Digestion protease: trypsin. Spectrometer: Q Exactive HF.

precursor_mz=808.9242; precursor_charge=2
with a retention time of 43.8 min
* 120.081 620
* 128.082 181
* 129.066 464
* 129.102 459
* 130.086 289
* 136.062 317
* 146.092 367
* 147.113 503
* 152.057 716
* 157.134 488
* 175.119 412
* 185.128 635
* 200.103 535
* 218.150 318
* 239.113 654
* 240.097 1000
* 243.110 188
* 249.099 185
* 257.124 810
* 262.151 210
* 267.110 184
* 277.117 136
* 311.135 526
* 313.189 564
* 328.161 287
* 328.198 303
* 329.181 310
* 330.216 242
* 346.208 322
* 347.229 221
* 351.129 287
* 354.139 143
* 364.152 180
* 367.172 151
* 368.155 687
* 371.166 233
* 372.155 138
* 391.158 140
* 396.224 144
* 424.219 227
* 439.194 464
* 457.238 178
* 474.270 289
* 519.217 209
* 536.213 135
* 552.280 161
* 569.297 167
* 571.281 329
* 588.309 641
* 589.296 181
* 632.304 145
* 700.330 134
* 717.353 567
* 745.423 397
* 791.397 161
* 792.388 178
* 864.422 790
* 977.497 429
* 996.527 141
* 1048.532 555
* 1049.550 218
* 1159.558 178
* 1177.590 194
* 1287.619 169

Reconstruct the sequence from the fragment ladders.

Since the precursor at m/z 808.9242 has charge 2+, its neutral mass is 1615.834 Da.

Beginning at water plus a proton (19.018), read the y ions from the C-terminus:
y1 147.113: +128.095 = K
y2 218.150: +71.037 = A
y3 346.208: +128.058 = Q
y4 474.270: +128.062 = Q
y5 588.309: +114.039 = N
y6 717.353: +129.044 = E
y7 864.422: +147.069 = F
y8 977.497: +113.075 = L/I
y9 1048.532: +71.035 = A
Gap from the last y ion to MH+: 568.31 = a gap, not read here

Reading the b ions from the N-terminus, with a proton (1.007) as the start:
b2 185.128: +184.121 = a gap (could be A + L/I, in either order)
b3 313.189: +128.061 = Q
b5 569.297: +256.108 = a gap consistent with Q + Q

Reading, N- to C-terminus: [gap 184.121]Q[gap 256.108]ALFENQQAK (unresolved stretches are given as masses). Each L may be isoleucine.

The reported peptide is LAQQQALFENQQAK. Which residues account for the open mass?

The gap of 184.121 is LA, calculated 184.121.
The gap of 256.108 is QQ, calculated 256.117.
Peptide mass: 1615.832 Da (calculated).

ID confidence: firm
What each peak is: imm F (120.081), y1-H2O (129.102), y1-NH3 (130.086), y1 (147.113), a2 (157.134), b2 (185.128), AQ internal (200.103), y2 (218.150), NQ internal (243.110), QQ internal (257.124), FE internal (277.117), b3 (313.189), AQQ internal (328.161), y3-H2O (328.198), y3-NH3 (329.181), y3 (346.208), NQQ internal (371.166), FEN internal (391.158), b4-NH3 (424.219), y4-NH3 (457.238), y4 (474.270), FENQ internal (519.217), b5-NH3 (552.280), b5 (569.297), y5-NH3 (571.281), y5 (588.309), y6-NH3 (700.330), y6 (717.353), y7 (864.422), y8 (977.497), y9 (1048.532), y10-NH3 (1159.558), y11-NH3 (1287.619)